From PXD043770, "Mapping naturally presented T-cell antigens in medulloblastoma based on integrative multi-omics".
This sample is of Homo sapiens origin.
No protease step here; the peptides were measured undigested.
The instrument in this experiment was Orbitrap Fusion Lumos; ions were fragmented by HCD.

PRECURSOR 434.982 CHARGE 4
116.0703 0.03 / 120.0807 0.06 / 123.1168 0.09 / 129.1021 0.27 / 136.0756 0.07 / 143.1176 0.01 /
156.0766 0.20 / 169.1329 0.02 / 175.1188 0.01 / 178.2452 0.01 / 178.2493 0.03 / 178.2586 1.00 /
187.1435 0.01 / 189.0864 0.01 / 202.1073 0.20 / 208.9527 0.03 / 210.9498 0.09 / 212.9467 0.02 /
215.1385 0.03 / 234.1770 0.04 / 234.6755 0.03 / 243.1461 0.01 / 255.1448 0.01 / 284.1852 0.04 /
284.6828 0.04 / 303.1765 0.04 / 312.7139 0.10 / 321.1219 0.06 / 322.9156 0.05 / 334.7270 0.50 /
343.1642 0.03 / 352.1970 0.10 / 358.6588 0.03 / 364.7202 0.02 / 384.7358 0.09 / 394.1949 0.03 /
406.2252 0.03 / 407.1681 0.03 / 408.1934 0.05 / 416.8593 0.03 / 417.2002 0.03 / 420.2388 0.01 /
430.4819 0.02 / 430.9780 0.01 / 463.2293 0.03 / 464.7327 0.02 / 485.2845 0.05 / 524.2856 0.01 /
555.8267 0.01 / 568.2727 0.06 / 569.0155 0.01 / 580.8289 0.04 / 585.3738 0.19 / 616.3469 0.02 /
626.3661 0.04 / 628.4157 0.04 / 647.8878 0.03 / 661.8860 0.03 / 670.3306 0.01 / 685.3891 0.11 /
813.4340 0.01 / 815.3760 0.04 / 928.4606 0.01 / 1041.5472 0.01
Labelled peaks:
* 136.0756 = Imm-Y
* 156.0766 = y1
* 255.1448 = y2
* 352.1970 = y3
* 358.6588 = b6++
* 406.2252 = y14++++
* 408.1934 = b7++
* 430.4819 = precursor-H2O++++
* 463.2293 = y4-H2O
* 464.7327 = b8++
* 568.2727 = y5
* 661.8860 = y11-H2O++
* 815.3760 = b7
* 928.4606 = b8
* 1041.5472 = b9
Peptide candidates: {"DGSHRYVILKSEPVH": "99%"}
Backbone bonds with an ion: 9 of 14; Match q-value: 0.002; Protein: Prolow-density lipoprotein receptor-related protein 1 (LRP1, Q07954); Protein positions: 2407-2421; Precursor neutral mass: 1735.899 Da